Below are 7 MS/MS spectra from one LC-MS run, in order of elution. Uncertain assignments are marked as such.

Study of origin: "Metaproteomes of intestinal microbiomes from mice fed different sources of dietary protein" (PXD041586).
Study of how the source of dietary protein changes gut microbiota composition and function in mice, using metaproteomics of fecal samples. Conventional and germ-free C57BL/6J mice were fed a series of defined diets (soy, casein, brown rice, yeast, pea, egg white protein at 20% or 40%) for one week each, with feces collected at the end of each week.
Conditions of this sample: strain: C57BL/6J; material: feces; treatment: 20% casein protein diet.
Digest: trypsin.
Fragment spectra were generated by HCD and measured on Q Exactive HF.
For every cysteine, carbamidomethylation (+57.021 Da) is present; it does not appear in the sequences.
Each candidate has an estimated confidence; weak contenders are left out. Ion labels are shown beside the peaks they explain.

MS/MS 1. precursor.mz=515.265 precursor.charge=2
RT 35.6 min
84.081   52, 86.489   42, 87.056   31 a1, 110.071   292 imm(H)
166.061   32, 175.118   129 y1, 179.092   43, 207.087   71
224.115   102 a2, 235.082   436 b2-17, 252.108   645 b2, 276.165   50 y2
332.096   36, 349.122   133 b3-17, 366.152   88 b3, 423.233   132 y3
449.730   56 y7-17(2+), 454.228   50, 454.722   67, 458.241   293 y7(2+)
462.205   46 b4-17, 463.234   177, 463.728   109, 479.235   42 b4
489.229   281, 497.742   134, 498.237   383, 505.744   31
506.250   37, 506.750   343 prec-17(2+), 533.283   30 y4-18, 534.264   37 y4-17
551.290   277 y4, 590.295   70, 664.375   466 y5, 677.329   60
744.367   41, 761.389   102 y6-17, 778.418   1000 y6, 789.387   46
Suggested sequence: NHNIQFTR [99%]
Source protein: Sucrase-isomaltase, intestinal (Sis, F8VQM5); Measured neutral mass: 1028.515 Da

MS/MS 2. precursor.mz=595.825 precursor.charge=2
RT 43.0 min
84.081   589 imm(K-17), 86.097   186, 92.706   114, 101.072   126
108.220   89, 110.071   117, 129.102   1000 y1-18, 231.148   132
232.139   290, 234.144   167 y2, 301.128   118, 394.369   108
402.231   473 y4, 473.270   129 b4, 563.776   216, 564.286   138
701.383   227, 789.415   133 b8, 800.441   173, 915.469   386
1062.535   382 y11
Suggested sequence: KSEKSTGAAPSK [85%]
Measured neutral mass: 1189.635 Da

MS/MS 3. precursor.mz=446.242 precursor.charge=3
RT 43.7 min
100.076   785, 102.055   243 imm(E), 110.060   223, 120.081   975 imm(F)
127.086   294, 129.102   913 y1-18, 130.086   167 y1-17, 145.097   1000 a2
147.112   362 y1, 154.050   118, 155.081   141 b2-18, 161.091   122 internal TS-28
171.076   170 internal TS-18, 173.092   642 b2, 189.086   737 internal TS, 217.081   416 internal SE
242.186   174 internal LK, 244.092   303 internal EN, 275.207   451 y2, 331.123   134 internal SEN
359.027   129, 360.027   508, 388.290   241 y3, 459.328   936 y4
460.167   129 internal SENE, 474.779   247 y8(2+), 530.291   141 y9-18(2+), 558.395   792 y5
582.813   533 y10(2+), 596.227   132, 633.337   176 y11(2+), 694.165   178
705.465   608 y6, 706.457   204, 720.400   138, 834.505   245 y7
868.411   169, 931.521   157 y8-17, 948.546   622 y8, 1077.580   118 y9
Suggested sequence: ATSENEFVALKK [99%]
Source protein: Keratin, type II cuticular 87 (Krt87, Q6IMF0); Measured neutral mass: 1335.704 Da

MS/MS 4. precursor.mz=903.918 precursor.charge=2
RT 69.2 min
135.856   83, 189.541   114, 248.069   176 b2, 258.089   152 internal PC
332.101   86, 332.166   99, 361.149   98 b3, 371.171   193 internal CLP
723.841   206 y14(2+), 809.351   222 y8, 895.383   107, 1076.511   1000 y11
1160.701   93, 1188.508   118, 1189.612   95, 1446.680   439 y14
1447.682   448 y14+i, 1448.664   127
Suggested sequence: SCLPCLPAVSCSTGAAR [90%]
Source protein: Keratin, type I cuticular Ha5 (Krt35, Q497I4); Measured neutral mass: 1805.821 Da

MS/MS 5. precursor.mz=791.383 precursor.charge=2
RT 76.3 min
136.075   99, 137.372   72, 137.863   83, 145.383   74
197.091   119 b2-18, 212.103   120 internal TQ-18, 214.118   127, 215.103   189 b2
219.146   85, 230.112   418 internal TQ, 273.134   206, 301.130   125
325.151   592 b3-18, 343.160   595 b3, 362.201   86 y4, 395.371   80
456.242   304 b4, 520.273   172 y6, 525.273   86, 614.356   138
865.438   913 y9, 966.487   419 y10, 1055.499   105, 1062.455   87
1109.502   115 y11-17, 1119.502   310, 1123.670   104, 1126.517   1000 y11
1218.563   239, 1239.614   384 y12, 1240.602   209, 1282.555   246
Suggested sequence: [+42.0106]-ATQICTPTFSAGSAK [99%]
Source protein: Keratin, type I cuticular Ha6 (Krt36, B1AQ75); Measured neutral mass: 1580.751 Da

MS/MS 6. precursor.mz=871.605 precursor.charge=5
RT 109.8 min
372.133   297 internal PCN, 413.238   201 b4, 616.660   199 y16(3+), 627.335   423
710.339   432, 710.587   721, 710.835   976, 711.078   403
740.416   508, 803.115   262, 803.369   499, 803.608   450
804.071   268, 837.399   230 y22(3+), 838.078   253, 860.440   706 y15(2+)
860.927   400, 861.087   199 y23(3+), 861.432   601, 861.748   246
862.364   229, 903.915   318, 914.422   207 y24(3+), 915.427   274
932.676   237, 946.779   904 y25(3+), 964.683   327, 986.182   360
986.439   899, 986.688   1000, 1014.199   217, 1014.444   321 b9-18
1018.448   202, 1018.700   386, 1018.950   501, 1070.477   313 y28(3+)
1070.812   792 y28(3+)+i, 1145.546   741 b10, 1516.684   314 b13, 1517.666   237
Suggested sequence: GLLESEDCKLPCNPCATTNACDKPIGPCVPNPCVTRPR [60%]
Measured neutral mass: 4352.989 Da

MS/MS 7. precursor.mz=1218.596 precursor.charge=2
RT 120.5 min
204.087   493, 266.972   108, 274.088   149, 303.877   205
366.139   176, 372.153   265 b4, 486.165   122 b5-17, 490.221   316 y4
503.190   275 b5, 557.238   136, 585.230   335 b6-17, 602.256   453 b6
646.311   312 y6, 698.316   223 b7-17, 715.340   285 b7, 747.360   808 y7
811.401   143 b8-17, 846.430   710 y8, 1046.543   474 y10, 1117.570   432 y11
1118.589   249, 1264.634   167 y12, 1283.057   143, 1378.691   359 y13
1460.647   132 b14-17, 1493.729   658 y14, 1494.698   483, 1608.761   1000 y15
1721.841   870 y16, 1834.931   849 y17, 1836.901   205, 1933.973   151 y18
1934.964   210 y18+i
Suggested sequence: NAADMVLLDDNFASIVTGVEEGR [90%]
Measured neutral mass: 2435.177 Da